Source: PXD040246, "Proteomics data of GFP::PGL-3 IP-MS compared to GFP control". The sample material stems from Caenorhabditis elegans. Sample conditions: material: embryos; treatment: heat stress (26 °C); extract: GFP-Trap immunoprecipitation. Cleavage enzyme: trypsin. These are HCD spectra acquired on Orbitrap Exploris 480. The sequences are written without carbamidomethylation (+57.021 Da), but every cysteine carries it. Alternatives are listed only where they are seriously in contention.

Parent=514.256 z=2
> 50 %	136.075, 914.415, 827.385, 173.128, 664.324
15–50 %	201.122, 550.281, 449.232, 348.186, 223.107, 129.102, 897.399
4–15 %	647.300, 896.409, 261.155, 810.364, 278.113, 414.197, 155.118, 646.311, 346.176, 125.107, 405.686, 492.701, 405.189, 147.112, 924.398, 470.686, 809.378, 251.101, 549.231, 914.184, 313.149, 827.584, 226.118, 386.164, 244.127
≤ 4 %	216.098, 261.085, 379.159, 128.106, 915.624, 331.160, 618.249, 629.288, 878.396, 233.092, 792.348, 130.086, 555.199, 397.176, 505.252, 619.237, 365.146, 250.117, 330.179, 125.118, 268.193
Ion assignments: [(129.102, "y1-18"), (130.086, "y1-17"), (136.075, "Imm-Y"), (147.112, "y1"), (173.128, "a2"), (201.122, "b2"), (216.098, "int NT"), (223.107, "int SY-28"), (233.092, "int SY-18"), (244.127, "y2-17"), (250.117, "int YN-28"), (251.101, "int SY"), (261.155, "y2"), (278.113, "int YN"), (330.179, "y3-18"), (331.160, "y3-17"), (346.176, "b3-18"), (348.186, "y3"), (365.146, "int SYN"), (379.159, "int YNT"), (405.189, "y7-18^2"), (405.686, "y7-17^2"), (414.197, "y7^2"), (449.232, "y4"), (505.252, "parent-18^2"), (550.281, "y5"), (646.311, "y6-18"), (647.300, "y6-17"), (664.324, "y6"), (809.378, "y7-18"), (810.364, "y7-17"), (827.385, "y7"), (896.409, "y8-18"), (897.399, "y8-17"), (914.415, "y8")]
Sequences that fit:
1. LSYNTTSNK 0.99
PTMs: none
Elemental formula: C43H70N12O17
Calculated monoisotopic mass: 1026.4982 Da
Matched intensity: 88%
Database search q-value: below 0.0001
Protein match: Large ribosomal subunit protein eL34 (rpl-34, A3QMC5)
Protein positions: 11-19
Taxon: Caenorhabditis elegans
Order not shown by the fragments: none